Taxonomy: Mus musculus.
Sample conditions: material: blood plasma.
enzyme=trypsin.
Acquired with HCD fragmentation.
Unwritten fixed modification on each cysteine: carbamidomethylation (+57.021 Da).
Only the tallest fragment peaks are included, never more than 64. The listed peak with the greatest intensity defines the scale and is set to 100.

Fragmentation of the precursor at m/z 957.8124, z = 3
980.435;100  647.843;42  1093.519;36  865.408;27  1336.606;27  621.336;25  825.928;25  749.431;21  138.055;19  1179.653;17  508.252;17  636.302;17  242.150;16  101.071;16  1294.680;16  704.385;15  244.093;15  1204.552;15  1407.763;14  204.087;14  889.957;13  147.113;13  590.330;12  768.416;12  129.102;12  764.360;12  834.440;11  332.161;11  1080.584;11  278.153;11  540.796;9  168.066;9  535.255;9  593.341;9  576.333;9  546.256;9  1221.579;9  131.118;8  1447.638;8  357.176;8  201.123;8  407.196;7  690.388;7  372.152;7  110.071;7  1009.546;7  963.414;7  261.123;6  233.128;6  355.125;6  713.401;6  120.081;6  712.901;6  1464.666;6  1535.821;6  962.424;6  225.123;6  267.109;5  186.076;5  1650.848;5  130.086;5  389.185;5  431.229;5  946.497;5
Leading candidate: LQEHLKPYAVDLQDQIN[Deamidated]TQTQEMK
Certainty: 99%
Modifications: deamidation on N17; Formula: C124H199N33O43S; Calculated mass: 2870.4120 Da; Precursor error: +1.2 ppm; Intensity explained: 86%; Source protein: Apolipoprotein A-IV (Apoa4, P06728); Position in protein: 131-154; Protein's organism: Mus musculus; Order taken from the database: L1-Q2, E3-H4, P7-Y8
Fragment annotation:
980.435;100(y(8))  647.843;42(b(11)²⁺)  1093.519;36(y(9))  865.408;27(y(7))  1336.606;27(y(11))  621.336;25(b(5))  825.928;25(b(14)²⁺)  749.431;21(b(6))  138.055;19(none)  1179.653;17(b(10))  508.252;17(b(4))  636.302;17(y(5))  242.150;16(b(2))  101.071;16(immonium Q)  1294.680;16(b(11))  704.385;15(b(12)²⁺)  244.093;15(internal-QD)  1204.552;15(y(10)-NH3)  1407.763;14(b(12))  204.087;14(none)  889.957;13(b(15)²⁺)  147.113;13(y(1))  590.330;12(b(10)²⁺)  768.416;12(b(13)²⁺)  129.102;12(y(1)-H2O)  764.360;12(y(6))  834.440;11(none)  332.161;11(internal-PYA)  1080.584;11(b(9))  278.153;11(y(2))  540.796;9(b(9)²⁺)  168.066;9(none)  535.255;9(y(4))  593.341;9(a(5))  576.333;9(none)  546.256;9(internal-PYAVD)  1221.579;9(y(10))  131.118;8(none)  1447.638;8(y(12)-NH3)  357.176;8(internal-DLQ)  201.123;8(none)  407.196;7(y(3))  690.388;7(none)  372.152;7(internal-QDQ)  110.071;7(immonium H)  1009.546;7(b(8))  963.414;7(y(8)-NH3)  261.123;6(y(2)-NH3)  233.128;6(none)  355.125;6(none)  713.401;6(none)  120.081;6(none)  712.901;6(none)  1464.666;6(y(12))  1535.821;6(b(13))  962.424;6(y(8)-H2O)  225.123;6(b(2)-NH3)  267.109;5(internal-EH)  186.076;5(none)  1650.848;5(b(14))  130.086;5(y(1)-NH3)  389.185;5(y(3)-H2O)  431.229;5(internal-PYAV)  946.497;5(b(16)²⁺)